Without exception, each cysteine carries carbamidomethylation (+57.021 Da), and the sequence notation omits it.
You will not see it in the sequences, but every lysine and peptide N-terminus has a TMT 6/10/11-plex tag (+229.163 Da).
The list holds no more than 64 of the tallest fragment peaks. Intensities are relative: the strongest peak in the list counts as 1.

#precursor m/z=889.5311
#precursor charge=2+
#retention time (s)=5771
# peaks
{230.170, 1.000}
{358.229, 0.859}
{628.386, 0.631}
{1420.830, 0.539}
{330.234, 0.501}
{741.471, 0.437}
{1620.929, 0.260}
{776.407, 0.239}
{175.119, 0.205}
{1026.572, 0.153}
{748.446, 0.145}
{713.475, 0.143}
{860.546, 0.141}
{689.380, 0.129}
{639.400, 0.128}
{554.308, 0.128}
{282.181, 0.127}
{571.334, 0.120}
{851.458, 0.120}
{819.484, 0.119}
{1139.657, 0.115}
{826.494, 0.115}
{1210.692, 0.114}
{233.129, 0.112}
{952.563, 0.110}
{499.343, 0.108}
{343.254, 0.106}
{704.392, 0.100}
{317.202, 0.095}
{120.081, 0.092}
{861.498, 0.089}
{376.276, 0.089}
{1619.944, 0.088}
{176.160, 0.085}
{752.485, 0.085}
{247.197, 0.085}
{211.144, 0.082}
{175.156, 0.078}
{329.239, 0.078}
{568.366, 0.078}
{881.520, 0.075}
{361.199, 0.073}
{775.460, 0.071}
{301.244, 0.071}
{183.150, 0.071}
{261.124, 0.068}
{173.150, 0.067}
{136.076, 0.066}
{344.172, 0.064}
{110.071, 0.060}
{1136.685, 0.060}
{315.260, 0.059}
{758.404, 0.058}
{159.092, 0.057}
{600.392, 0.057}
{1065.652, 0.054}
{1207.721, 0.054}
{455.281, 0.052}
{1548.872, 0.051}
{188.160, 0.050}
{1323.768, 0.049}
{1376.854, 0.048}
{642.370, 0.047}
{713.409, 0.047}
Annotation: y1 +R = 175.119 | y2 +W = 361.199 | y4 +PL = 571.334 | y5 +A = 642.370 | y6 +A = 713.409 | y7 +L = 826.494 | y9 +AE = 1026.572 | y10 +I = 1139.657 | y11 +A = 1210.692 | y12 +L = 1323.768 | y13 +P = 1420.830 | b1 +Q = 358.229 | b2 +P = 455.281 | b3 +L = 568.366 | b4 +A = 639.400 | b5 +I = 752.485 | b7 +AE = 952.563 | b8 +L = 1065.652 | b9 +A = 1136.685 | b10 +A = 1207.721 | y2-17 = 344.172 | y4-17 = 554.308 | a1 = 330.234 | internal-PL-28 = 183.150 | internal-PL = 211.144 | internal-PLA = 282.181 | imm W = 159.092 | cleaved tag = 230.170
Putative peptide: QPLAIAELAAPLWR, probability 0.99
Chemical formula: C81[13C]4H137N20[15N]O20
Mass error: +1.3 ppm
Share of listed intensity explained: 54%
Cleavages seen: 11 of 13
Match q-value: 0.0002
Observed mass: 1777.048 Da
Residues whose order the peaks leave open: A6-E7, P11-L12

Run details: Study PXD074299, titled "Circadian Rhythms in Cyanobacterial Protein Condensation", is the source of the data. Material from Synechococcus elongatus PCC 7942 = FACHB-805 was analysed. The sample: strain: PCC 7942; time: dusk; extract: insoluble pellet fraction. The protease used was trypsin. Which instrument and fragmentation? Orbitrap Fusion Lumos and HCD.